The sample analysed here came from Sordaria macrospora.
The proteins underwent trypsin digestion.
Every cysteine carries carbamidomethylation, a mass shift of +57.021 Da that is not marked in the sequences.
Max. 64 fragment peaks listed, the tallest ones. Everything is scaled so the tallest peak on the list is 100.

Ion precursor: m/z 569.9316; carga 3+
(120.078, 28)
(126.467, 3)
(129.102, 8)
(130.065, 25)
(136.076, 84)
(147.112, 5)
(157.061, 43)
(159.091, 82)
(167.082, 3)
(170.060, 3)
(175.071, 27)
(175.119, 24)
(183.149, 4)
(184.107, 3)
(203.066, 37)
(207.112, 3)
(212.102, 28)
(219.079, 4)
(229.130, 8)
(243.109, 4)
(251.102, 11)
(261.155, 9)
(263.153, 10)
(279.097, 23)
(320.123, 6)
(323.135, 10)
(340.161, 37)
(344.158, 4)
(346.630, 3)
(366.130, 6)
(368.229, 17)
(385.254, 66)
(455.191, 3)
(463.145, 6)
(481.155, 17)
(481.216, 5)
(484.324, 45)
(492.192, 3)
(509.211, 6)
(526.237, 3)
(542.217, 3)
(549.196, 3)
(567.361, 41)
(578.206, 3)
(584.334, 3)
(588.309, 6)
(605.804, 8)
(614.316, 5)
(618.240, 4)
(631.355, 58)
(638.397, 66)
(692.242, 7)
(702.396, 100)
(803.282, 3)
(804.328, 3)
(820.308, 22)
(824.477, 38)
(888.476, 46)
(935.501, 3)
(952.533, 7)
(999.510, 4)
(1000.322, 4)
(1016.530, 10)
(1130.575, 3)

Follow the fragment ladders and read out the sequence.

The neutral mass calculated from the precursor m/z 569.9316 and charge 3+ is 1706.773 Da.

Series: y; read from: C-terminus; start: water plus a proton (19.018):
y1 175.119: +156.101 = R
y3 385.254: +210.135 = perhaps L/I + P (order unknown)
y4 484.324: +99.070 = V
y5 631.355: +147.031 = M(+15.99)
y6 702.396: +71.041 = A
y7 888.476: +186.080 = W
y8 1016.530: +128.054 = Q
y9 1130.575: +114.045 = N
The last y ion falls 577.21 short of MH+, which corresponds to unidentified residues

b series (read from the N-terminus; start 1.007, a proton):
b2 203.066: +202.059 = perhaps A + M, or D + S (order unknown)
b3 366.130: +163.064 = Y
b4 481.155: +115.025 = D
b5 578.206: +97.051 = P
b6 692.242: +114.036 = N
b7 820.308: +128.066 = Q

Together the steps give <gap 202.059>YDPNQWAM(ox)V<gap 210.135>R, with each open stretch written as its mass.

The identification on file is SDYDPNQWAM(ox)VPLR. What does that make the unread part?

The gap of 202.059 is SD, calculated 202.059.
The gap of 210.135 is PL, calculated 210.137.
Its calculated mass is 1706.772 Da, and the precursor gives 1706.773.

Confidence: firm
Marked peaks: 136.08 Y immonium; 159.09 W immonium; 175.07 a2; 175.12 y1; 184.11 internal PN-CO; 203.07 b2; 212.10 internal PN; 219.08 internal AM(ox); 243.11 internal NQ; 251.10 internal DY-CO; 279.10 internal DY; 340.16 internal PNQ; 366.13 b3; 368.23 y3-NH3; 385.25 y3; 463.15 b4-H2O; 481.16 b4; 484.32 y4; 526.24 internal PNQW; 567.36 y5-CH4SO; 578.21 b5; 605.80 y10-NH3++; 614.32 y10++; 631.36 y5; 638.40 y6-CH4SO; 692.24 b6; 702.40 y6; 803.28 b7-NH3; 820.31 b7; 824.48 y7-CH4SO; 888.48 y7; 952.53 y8-CH4SO; 999.51 y8-NH3; 1016.53 y8; 1130.58 y9